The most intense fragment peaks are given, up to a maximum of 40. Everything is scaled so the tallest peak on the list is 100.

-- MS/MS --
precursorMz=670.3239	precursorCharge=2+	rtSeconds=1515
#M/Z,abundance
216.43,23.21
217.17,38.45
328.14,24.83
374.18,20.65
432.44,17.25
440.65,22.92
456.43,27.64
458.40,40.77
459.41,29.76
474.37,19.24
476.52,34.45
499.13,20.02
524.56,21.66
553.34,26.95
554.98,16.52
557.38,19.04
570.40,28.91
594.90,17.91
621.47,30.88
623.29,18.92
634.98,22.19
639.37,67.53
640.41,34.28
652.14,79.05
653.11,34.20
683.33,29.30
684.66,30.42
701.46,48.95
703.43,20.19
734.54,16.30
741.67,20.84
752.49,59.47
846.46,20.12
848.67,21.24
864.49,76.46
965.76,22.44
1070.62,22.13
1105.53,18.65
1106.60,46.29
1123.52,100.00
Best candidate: SDGTLNLYTGTPT (confidence 0.99)
Mods: none
Molecular formula: C57H90N14O23
Theoretical neutral mass: 1338.6303 Da
Mass error: +2.2 ppm
Intensity explained: 49%
Bond coverage: 5 of 12
Specificity: one end was not made by the enzyme
Peak identities:
y2 217.17
y6 639.37
y7 752.49
b5 474.37
b7 701.46
b8 864.49
b11 1123.52
y7-H2O 734.54
b5-H2O 456.43
b6-H2O 570.40
b7-H2O 683.33
b8-H2O 846.46
b11-H2O 1105.53
b11-NH3 1106.60
y6 13C 640.41

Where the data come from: Sample species: Streptomyces lividans TK24. The sample: strain: TK24; material: culture supernatant (secretome); medium: minimal medium; time: late-log exponential phase; method: in-solution digestion. Enzymatic digestion was performed using trypsin. Dissociation method: CID. Expect fragment mass errors of up to 0.5 m/z.